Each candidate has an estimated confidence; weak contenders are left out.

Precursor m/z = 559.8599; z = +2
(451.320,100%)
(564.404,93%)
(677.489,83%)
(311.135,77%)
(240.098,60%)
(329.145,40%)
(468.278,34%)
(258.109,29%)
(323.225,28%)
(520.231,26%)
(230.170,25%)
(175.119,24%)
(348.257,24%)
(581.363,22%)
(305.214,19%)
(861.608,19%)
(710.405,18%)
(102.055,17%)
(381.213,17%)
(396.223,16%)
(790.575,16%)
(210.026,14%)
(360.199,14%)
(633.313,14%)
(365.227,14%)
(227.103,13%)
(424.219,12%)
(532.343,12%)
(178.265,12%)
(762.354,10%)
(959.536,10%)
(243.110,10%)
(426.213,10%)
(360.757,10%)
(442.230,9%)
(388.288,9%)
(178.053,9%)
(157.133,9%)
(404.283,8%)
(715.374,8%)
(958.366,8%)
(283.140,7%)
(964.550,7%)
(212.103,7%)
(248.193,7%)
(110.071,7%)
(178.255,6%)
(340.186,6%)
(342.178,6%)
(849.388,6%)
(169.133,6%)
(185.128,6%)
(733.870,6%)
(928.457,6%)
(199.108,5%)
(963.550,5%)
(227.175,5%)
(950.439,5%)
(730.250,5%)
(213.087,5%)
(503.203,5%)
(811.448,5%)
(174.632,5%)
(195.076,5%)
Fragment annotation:
m/z 102.06: a1
m/z 157.13: int AI-CO
m/z 185.13: int AI
m/z 227.18: int IL
m/z 240.10: b2-H2O
m/z 258.11: b2
m/z 305.21: tag ion
m/z 311.14: b3-H2O
m/z 329.15: b3
m/z 424.22: b4-H2O
m/z 442.23: b4
m/z 451.32: y1
m/z 564.40: y2
m/z 677.49: y3
m/z 790.58: y4
m/z 861.61: y5
Matches:
1) EQAILLK[TMTpro] 0.95
Mods: a TMTpro tag on K7; Calculated mass: 1117.7032 Da; Neutral mass: 1117.705 Da; Order taken from the database: E1-Q2

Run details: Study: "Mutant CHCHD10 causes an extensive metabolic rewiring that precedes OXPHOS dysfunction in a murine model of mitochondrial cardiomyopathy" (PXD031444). The sample derives from Mus musculus. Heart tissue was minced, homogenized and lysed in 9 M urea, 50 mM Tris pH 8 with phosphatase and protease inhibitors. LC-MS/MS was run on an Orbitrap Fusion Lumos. Sample conditions: material: heart. Proteins were cut into peptides with trypsin. Fragmentation by HCD; spectra measured on Orbitrap Fusion Lumos.